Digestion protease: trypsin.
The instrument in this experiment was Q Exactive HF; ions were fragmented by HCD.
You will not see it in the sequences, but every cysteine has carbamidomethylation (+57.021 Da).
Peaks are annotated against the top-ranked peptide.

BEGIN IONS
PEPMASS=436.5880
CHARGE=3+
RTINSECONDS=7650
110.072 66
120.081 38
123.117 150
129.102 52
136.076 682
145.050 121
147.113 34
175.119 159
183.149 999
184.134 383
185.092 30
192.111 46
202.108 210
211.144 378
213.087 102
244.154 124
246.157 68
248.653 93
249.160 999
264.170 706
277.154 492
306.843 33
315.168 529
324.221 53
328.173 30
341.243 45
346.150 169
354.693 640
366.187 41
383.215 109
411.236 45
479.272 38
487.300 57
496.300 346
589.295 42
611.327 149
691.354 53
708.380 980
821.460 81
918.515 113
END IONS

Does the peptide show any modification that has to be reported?
No modifications to list.

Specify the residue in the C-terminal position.
Arginine [R].

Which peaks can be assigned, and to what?
175.119 y1 +R, 246.157 y2 +A, 383.215 y3 +H, 192.111 y3++, 496.300 y4 +I, 248.653 y4++, 611.327 y5 +D, 708.380 y6 +P, 354.693 y6++, 821.460 y7 +L, 411.236 y7++, 918.515 y8 +P, 306.843 y8+++, 277.154 b2 +IY, 366.187 y3-NH3, 479.272 y4-NH3, 691.354 y6-NH3, 249.160 a2, 183.149 int(IP-CO), 185.092 int(PD-CO), 211.144 int(IP), 213.087 int(PD), 110.072 imm H, 136.076 imm Y

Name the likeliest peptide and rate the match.
* IYIPLPDIHAR (prob. 99%)